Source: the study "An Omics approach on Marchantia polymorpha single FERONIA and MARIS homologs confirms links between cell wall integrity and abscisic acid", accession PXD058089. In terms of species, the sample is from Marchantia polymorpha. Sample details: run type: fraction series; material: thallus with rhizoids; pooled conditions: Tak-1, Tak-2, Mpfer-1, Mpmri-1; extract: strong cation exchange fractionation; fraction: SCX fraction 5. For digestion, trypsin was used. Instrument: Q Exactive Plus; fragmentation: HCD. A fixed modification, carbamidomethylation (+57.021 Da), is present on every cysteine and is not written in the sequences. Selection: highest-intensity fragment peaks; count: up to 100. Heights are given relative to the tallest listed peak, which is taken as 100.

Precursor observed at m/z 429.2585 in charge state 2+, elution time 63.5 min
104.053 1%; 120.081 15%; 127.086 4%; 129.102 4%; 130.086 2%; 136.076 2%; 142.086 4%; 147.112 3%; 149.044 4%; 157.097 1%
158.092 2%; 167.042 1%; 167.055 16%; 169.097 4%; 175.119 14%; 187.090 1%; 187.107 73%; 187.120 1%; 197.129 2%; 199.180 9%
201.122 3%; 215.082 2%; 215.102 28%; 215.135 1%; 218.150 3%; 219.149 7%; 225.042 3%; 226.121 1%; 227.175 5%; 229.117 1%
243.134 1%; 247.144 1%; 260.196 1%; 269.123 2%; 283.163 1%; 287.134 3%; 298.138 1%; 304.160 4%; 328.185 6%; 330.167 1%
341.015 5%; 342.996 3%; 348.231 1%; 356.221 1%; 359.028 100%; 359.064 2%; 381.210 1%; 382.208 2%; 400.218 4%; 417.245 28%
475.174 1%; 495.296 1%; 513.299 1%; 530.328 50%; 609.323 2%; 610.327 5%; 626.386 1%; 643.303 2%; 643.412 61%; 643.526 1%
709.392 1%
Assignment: DVILLER
Confidence: 0.99
Other contenders: none
Modifications: none | Error: +0.7 ppm | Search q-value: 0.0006 | Order taken from the database: D1-V2
Matched peaks: {"y1-NH3": 158.09, "y1": 175.12, "a2": 187.11, "int. IL-CO": 199.18, "b2": 215.10, "int. IL": 227.18, "int. LE": 243.13, "y2-NH3": 287.13, "y2": 304.16, "b3": 328.19, "y3-NH3": 400.22, "y3": 417.25, "y4-NH3": 513.30, "y4": 530.33, "y5-NH3": 626.39, "y5": 643.41}